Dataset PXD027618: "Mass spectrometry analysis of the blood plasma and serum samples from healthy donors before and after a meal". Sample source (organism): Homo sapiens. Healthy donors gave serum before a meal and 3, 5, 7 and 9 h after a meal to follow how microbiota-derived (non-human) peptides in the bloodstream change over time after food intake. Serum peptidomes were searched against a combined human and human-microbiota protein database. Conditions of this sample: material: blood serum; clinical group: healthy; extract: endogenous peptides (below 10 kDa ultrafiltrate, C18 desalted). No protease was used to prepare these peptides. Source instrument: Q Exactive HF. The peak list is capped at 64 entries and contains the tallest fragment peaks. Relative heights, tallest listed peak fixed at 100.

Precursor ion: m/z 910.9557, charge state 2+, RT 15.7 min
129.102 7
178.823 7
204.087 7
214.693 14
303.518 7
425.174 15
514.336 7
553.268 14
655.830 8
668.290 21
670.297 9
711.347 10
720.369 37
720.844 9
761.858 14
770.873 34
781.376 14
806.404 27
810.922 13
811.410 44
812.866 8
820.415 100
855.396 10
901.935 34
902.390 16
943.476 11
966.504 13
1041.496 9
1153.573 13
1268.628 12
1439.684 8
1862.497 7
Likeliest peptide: AESHKDLGKKDTETVY (99%)
Formula: C78H125N21O29 | Calculated monoisotopic mass: 1819.8952 Da | Mass error: +0.9 ppm | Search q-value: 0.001 | Protein's organism: Homo sapiens | Observed mass: 1819.897 Da
Fragment annotation:
  855.396 y7
  1268.628 y11
  810.922 y14²⁺
  425.174 b4
  553.268 b5
  668.290 b6
  781.376 b7
  966.504 b9
  655.830 b12²⁺
  1439.684 b13
  720.369 b13²⁺
  770.873 b14²⁺
  820.415 b15²⁺
  711.347 b13-H2O²⁺
  761.858 b14-H2O²⁺
  811.410 b15-H2O²⁺
  901.935 prec-H2O²⁺